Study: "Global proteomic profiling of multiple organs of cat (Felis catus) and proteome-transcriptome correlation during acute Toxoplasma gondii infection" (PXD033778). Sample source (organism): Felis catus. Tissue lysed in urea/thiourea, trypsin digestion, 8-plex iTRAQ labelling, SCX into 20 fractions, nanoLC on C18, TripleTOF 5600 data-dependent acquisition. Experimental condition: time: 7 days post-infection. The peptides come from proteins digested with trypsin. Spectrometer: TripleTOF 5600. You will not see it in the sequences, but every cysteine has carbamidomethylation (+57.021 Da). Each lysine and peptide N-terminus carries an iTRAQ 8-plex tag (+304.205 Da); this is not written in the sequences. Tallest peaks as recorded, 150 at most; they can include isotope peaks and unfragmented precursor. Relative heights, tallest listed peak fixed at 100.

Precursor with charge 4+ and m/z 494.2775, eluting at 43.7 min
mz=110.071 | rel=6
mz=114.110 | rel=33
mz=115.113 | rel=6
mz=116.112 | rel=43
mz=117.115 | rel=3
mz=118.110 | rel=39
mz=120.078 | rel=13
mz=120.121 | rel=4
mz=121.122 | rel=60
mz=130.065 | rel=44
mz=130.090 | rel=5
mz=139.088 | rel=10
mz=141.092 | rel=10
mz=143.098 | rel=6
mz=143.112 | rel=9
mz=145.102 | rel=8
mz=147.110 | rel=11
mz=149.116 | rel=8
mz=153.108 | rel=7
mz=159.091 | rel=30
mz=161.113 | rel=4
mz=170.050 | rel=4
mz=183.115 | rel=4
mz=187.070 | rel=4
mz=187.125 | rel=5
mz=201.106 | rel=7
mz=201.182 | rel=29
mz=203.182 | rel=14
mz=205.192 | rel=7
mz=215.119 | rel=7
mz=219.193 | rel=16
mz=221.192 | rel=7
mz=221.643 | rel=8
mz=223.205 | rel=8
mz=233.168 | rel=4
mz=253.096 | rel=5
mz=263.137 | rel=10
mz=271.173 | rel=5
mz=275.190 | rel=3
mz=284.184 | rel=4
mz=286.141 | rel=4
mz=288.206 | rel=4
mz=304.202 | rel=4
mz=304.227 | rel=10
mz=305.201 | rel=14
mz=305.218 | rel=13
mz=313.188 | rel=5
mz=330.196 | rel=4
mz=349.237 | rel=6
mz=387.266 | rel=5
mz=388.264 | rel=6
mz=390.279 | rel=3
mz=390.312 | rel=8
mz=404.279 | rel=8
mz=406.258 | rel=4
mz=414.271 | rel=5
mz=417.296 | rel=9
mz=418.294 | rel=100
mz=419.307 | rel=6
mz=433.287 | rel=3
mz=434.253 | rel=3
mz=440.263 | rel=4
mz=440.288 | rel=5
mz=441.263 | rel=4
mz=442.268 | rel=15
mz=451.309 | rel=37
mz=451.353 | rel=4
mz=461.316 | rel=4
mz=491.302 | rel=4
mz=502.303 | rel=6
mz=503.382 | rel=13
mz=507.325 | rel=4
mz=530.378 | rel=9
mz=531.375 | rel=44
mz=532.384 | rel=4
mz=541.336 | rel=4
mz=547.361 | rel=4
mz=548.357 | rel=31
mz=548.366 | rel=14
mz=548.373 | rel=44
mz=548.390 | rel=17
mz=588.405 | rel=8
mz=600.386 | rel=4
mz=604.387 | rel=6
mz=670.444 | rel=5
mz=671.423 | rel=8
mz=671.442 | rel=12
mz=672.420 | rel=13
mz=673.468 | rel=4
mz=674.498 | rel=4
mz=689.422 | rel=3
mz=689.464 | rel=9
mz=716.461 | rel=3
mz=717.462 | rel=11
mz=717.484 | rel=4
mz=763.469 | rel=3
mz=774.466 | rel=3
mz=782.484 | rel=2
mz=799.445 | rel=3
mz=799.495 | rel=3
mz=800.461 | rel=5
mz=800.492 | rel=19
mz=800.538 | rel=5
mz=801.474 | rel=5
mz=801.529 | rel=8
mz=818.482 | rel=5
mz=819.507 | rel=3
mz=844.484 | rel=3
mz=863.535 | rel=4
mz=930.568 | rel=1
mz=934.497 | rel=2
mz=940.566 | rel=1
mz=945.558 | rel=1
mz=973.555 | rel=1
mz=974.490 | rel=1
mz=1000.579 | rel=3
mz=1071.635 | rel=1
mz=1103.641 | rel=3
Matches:
1. HVVFGEVTEGLDVLR 0.50
Precursor neutral mass: 1973.081 Da
Assigned peaks: y2 (288.206); y3 (387.266); y4 (502.303); b1 (442.268); b1++ (221.643); b2 (541.336); b2++ (271.173); b5 (844.484); b6 (973.555); a1 (414.271); Imm-H (110.071); reporter (114.110); reporter (115.113); reporter (116.112); reporter (117.115); reporter (118.110); reporter (120.121); reporter (121.122)